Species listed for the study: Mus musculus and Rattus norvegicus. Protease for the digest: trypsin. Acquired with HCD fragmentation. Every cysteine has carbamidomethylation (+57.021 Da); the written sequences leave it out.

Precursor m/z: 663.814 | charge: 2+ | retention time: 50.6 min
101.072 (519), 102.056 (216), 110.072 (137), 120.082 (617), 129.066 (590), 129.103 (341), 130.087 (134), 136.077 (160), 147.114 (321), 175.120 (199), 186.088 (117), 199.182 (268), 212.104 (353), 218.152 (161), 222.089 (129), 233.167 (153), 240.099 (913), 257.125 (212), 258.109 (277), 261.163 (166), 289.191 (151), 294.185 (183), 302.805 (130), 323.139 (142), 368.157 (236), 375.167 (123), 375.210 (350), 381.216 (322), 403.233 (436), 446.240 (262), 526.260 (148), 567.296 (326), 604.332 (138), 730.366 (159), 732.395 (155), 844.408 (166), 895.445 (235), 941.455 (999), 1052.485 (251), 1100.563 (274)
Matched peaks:
- 941.455: y7
- 240.099: b2-18
- 120.082: imm(F)
- 101.072: imm(Q)
- 212.104: int(PN)
- 129.103: y1-18
- 567.296: y4
- 381.216: y3
- 147.114: y1
- 258.109: b2
- 1052.485: y8-17
- 368.157: b3-18
- 102.056: a1
- 257.125: int(QQ)
- 294.185: y2
- 844.408: y6
- 136.077: imm(Y)
- 730.366: y5
- 526.260: y8-18^2
- 130.087: y1-17
- 375.167: int(PNY)
Candidates, best first:
* EQQPNYWSFK - almost certain, 99%
Calculated monoisotopic mass: 1325.6041 Da
Explained intensity: 62%
Precursor neutral mass: 1325.613 Da